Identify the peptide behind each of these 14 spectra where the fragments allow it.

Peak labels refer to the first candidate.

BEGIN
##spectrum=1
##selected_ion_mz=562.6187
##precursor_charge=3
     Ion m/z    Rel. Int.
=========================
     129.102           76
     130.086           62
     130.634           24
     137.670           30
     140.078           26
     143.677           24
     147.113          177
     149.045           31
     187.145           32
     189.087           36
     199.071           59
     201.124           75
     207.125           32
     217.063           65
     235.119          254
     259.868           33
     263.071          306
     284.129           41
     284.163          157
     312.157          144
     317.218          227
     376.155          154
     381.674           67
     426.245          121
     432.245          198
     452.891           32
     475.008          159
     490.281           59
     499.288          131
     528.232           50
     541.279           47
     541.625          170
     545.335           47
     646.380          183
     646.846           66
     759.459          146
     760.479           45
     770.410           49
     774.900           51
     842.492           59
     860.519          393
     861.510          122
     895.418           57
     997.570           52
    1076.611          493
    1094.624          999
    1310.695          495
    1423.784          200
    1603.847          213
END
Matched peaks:
147.11 → y1
317.22 → y3
432.25 → y4
545.34 → y5
646.38 → y6
759.46 → y7
860.52 → y8
997.57 → y9
499.29 → y9 2+
1094.62 → y10
1310.70 → y12
1423.78 → y13
263.07 → b2
376.16 → b3
129.10 → y1-H2O
130.09 → y1-NH3
842.49 → y8-H2O
490.28 → y9-H2O 2+
1076.61 → y10-H2O
646.85 → y12-H2O 2+
199.07 → b2-CH4SO
312.16 → b3-CH4SO
528.23 → b5-CH4SO
201.12 → int. IS
207.13 → int. PH-CO
235.12 → int. PH
Peptide call: M(ox)DISEPHTLTIN(deam)GLK - near certain, 99%
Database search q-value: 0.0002
From protein: Serine/threonine-protein phosphatase 1 regulatory subunit 10-like (LOC113501207, A0A7E5WD23)
Species: Trichoplusia ni
Order not shown by the fragments: M1-D2, S4-E5, G13-L14

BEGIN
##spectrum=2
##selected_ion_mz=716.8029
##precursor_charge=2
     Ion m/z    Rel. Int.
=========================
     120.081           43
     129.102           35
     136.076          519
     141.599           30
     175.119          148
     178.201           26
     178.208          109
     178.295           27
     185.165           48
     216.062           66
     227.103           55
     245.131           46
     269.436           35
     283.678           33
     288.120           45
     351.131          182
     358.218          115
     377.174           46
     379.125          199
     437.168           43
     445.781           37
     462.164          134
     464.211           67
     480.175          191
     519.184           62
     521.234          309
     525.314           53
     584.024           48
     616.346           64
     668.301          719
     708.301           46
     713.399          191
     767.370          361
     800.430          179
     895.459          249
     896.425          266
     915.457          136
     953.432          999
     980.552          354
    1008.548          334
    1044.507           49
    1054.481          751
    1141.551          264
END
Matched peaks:
175.12 → y1
377.17 → y3
464.21 → y4
521.23 → y5
668.30 → y6
767.37 → y7
953.43 → y9
1054.48 → y10
216.06 → b2
379.13 → b3
480.18 → b4
462.16 → b4-H2O
519.18 → b5-H2O
351.13 → a3
288.12 → int. TGE
437.17 → int. DYTG
120.08 → imm(F)
136.08 → imm(Y)
Peptide call: (carb)-GDYTGEVFGSSDR - very likely, 85%
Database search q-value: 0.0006
Order not shown by the fragments: G1-D2, G5-E6, S11-D12

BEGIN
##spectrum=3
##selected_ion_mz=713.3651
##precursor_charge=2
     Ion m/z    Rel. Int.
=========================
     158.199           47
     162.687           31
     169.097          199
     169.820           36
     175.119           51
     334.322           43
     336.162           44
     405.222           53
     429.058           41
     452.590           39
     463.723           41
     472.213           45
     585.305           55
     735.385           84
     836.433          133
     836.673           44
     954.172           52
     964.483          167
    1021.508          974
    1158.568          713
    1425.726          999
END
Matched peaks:
175.12 → y1
735.39 → y6
836.43 → y7
964.48 → y8
1021.51 → y9
1158.57 → y10
169.10 → b2
405.22 → b4
1425.73 → parent
Peptide call: PAVHGQTFLANDR - near certain, 99%
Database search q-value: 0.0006
Order not shown by the fragments: P1-A2, F8-D12

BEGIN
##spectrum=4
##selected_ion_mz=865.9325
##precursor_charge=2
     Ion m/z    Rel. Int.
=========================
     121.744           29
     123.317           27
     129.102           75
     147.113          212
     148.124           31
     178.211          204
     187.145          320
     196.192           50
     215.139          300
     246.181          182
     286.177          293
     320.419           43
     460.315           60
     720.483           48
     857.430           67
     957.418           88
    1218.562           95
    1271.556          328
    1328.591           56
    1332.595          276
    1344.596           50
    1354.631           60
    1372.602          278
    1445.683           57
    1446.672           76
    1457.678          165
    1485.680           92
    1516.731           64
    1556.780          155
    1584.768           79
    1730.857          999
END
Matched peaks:
147.11 → y1
246.18 → y2
460.32 → y4
1218.56 → y11
1332.60 → y12
1445.68 → y13
1516.73 → y14
215.14 → b2
286.18 → b3
957.42 → b9
1271.56 → b12
1372.60 → b13
1485.68 → b14
1584.77 → b15
129.10 → y1-H2O
187.15 → a2
857.43 → parent-NH3 2+
1730.86 → parent
Peptide call: TLAINSGYDAQDTIVK with a sodium ion in place of a proton (+21.982 Da) (unlocalised) - very likely, 90%

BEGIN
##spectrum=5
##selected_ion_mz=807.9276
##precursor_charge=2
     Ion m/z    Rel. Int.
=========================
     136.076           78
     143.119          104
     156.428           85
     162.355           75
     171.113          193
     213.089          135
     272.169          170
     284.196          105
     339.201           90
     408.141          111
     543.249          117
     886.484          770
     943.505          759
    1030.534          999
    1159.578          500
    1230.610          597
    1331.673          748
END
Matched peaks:
272.17 → y2
886.48 → y7
943.51 → y8
1030.53 → y9
1159.58 → y10
1230.61 → y11
1331.67 → y12
171.11 → b2
284.20 → b3
143.12 → a2
Peptide call: AVITAESGPTVW(diox)VPR - very likely, 85%
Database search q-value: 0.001
From protein: Disks large 1 tumor suppressor protein isoform X1 (LOC113497791, A0A7E5VYW9)
Species: Trichoplusia ni
Order not shown by the fragments: A1-V2, P9-V13, P14-R15

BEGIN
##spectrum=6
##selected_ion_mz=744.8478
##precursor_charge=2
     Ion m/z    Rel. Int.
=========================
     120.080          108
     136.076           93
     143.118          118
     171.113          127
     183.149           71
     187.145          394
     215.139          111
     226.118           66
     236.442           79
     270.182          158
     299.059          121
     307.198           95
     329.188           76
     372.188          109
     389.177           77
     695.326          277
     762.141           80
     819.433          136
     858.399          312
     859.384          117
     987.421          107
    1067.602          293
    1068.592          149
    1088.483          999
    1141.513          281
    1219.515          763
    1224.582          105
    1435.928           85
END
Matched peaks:
695.33 → y6
858.40 → y7
987.42 → y8
1088.48 → y9
1219.52 → y10
171.11 → b2
270.18 → b3
1141.51 → b10
1224.58 → b11-H2O
143.12 → a2
136.08 → imm(Y)
Peptide call: GLVMTEYPLDTVE plus a sodium ion in place of a proton (+21.982 Da), site not determined - very likely, 90%
From protein: Bifunctional lysine-specific demethylase and histidyl-hydroxylase (LOC113505739, A0A7E5WU31)
Species: Trichoplusia ni

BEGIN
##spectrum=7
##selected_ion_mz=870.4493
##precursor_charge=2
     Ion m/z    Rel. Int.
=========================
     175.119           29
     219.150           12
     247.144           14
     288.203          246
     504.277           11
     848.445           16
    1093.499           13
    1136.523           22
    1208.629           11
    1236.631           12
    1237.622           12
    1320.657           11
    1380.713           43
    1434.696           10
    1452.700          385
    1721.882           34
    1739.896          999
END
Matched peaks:
175.12 → y1
288.20 → y2
504.28 → y4
247.14 → b2
1236.63 → b12
1452.70 → b14
1136.52 → y10-NH3
1320.66 → b13-NH3
1434.70 → b14-H2O
219.15 → a2
1208.63 → a12
1739.90 → parent
Peptide call: VFLGGLPSNVTETDLR plus a sodium ion in place of a proton (+21.982 Da), site not determined - toss-up, 40%

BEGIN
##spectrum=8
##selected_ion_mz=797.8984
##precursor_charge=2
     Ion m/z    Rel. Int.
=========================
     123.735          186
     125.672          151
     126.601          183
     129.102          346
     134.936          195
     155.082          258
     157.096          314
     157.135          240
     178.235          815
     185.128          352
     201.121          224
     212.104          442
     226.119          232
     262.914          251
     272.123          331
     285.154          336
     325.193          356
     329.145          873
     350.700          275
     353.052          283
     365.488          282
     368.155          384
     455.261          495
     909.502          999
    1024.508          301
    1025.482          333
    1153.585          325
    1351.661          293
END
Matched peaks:
909.50 → y8
455.26 → y8 2+
1024.51 → y9
1153.59 → y10
157.10 → b1
272.12 → b2
329.15 → b3
129.10 → a1
285.15 → int. NLG
Peptide call: (carb)-IDGLEDPHMLNLGK - toss-up, 40%

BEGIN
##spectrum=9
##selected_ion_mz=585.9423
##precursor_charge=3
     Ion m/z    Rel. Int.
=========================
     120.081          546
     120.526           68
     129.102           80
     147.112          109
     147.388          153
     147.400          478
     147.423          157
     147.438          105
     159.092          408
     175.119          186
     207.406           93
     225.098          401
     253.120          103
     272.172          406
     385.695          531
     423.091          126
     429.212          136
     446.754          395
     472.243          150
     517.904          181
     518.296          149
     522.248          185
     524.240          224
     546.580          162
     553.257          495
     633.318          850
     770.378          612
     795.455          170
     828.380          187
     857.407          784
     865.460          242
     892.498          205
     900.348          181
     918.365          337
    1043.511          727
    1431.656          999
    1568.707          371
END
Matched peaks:
175.12 → y1
518.30 → y4
633.32 → y5
770.38 → y6
385.70 → y6 2+
857.41 → y7
429.21 → y7 2+
1043.51 → y8
522.25 → y8 2+
1431.66 → y12
1568.71 → y13
828.38 → y14 2+
225.10 → int. SH
159.09 → imm(W)
Peptide call: VSHDSSVWSHDETIR as its M+1 isotope - near certain, 99%
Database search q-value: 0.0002
From protein: Double-strand break repair protein (LOC113508569, A0A7E5X4T8)
Species: Trichoplusia ni
Order not shown by the fragments: D4-V7, E12-I14

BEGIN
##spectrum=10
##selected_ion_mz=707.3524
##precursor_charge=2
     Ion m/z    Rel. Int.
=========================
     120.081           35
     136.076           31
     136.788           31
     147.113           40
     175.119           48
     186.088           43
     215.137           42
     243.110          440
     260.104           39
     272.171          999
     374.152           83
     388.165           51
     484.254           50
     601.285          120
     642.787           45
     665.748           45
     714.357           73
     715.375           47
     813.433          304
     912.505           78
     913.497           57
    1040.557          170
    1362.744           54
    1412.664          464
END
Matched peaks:
175.12 → y1
272.17 → y2
484.25 → y4
714.36 → y6
813.43 → y7
912.51 → y8
1040.56 → y9
186.09 → b2
243.11 → b3
374.15 → b4
601.29 → b6
388.17 → int. AGMQ
Peptide call: (carb)-AAGMQVVMVPDPR - very likely, 90%
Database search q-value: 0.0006
Order not shown by the fragments: A1-A2, M8-V9, P10-D11

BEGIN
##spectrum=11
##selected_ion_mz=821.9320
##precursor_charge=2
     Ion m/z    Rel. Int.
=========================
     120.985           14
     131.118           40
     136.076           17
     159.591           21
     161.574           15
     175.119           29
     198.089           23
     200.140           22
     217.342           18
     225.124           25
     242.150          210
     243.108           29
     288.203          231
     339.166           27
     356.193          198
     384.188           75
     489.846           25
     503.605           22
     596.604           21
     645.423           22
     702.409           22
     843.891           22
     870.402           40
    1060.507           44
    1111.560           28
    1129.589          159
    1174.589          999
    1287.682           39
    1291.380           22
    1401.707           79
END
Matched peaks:
175.12 → y1
288.20 → y2
1174.59 → y10
1287.68 → y11
1401.71 → y12
242.15 → b2
356.19 → b3
1060.51 → y9-NH3
225.12 → b2-NH3
339.17 → b3-NH3
243.11 → int. QN
Peptide call: LQNLPW(diox)SANALDIR - long shot, 35%

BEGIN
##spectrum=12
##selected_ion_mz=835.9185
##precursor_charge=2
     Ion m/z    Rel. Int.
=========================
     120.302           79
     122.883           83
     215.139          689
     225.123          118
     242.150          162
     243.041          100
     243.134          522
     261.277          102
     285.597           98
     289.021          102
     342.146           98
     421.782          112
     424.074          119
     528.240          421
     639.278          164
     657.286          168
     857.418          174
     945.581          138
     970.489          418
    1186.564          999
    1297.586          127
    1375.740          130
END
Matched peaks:
528.24 → y4
657.29 → y5
970.49 → y8
1186.56 → y10
243.13 → b2
639.28 → y5-H2O
1297.59 → y11-NH3
225.12 → b2-H2O
215.14 → a2
242.15 → int. LQ
Peptide call: EILQSELTVEHEDK as its M+1 isotope - very likely, 90%
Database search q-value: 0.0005
From protein: Uncharacterized protein LOC113504913 (LOC113504913, A0A7E5WSE6)
Species: Trichoplusia ni
Order not shown by the fragments: E1-I2, L3-Q4, S5-E6, L7-V9, H11-K14

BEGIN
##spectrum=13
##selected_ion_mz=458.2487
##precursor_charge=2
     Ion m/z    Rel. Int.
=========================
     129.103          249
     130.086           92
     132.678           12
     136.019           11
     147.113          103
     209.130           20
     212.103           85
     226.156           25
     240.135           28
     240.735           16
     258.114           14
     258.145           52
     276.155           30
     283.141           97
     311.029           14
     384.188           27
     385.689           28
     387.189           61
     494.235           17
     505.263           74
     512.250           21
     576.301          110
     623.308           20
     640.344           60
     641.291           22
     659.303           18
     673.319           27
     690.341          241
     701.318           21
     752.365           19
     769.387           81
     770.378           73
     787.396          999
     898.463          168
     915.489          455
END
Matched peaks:
147.11 → y1
276.16 → y2
505.26 → y4
576.30 → y5
690.34 → y6
787.40 → y7
226.16 → b2
640.34 → b6
769.39 → b7
129.10 → y1-H2O
130.09 → y1-NH3
258.15 → y2-H2O
387.19 → y3-NH3
673.32 → y6-NH3
385.69 → y7-NH3 2+
209.13 → b2-NH3
752.37 → b7-NH3
915.49 → parent
212.10 → int. PN
283.14 → int. PNA
384.19 → int. PNAT
512.25 → int. PNATQ
641.29 → int. PNATQE
Peptide call: KPNATQEK - near certain, 99%
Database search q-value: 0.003
Order not shown by the fragments: T5-Q6

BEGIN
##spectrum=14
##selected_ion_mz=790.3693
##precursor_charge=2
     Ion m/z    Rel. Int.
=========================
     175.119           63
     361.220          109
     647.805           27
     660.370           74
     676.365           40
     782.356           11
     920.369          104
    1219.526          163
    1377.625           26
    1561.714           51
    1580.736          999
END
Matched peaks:
175.12 → y1
361.22 → y3
660.37 → y6
920.37 → b10
1219.53 → b13
Peptide call: VGEQAGGSPDALDSVR and a sodium ion in place of a proton (+21.982 Da), position not fixed by the fragments - toss-up, 40%

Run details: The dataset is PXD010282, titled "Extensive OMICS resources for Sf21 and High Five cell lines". The study's record names Spodoptera frugiperda and Trichoplusia ni. Digested with trypsin. The software merged each recognised isotope cluster into one peak at charge 1.